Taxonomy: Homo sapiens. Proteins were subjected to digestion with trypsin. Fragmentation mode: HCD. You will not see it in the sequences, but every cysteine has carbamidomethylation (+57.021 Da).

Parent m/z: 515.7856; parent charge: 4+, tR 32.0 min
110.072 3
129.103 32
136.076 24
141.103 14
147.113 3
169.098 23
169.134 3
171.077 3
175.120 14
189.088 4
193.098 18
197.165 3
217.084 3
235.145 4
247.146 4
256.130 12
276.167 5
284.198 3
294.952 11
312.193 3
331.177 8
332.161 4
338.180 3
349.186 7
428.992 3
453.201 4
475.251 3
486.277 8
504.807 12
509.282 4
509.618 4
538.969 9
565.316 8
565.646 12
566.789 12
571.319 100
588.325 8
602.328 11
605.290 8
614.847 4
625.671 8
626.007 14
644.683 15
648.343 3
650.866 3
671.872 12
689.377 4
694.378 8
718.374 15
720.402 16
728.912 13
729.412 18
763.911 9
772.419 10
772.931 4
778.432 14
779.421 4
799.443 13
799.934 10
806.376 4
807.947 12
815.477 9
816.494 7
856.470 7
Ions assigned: 136.08 -> imm. Y; 169.10 -> b2-NH3; 175.12 -> y1; 256.13 -> int PAS; 331.18 -> b3-H2O; 332.16 -> b3-NH3; 349.19 -> b3; 486.28 -> y12^3+; 504.81 -> y8-NH3^2+; 538.97 -> y14^3+; 571.32 -> y15^3+; 614.85 -> y10-NH3^2+; 625.67 -> y16^3+; 626.01 -> y16^3+ isotope; 644.68 -> y17^3+; 671.87 -> y11-NH3^2+; 720.40 -> y12-NH3^2+; 728.91 -> y12^2+; 729.41 -> y12^2+ isotope; 763.91 -> y13-NH3^2+; 772.42 -> y13^2+; 779.42 -> b14^2+; 799.44 -> y14-NH3^2+; 807.95 -> y14^2+; 856.47 -> y15^2+
Proposed peptide: KGYPASPNGYPRRIQLSR (prob. 90%)
Molecular formula: C91H146N30O25; Calculated monoisotopic mass: 2059.1075 Da; Source protein: Bone morphogenetic protein 5 (BMP5, P22003); Order not fixed by the main ion series: P7-I14, Q15-S17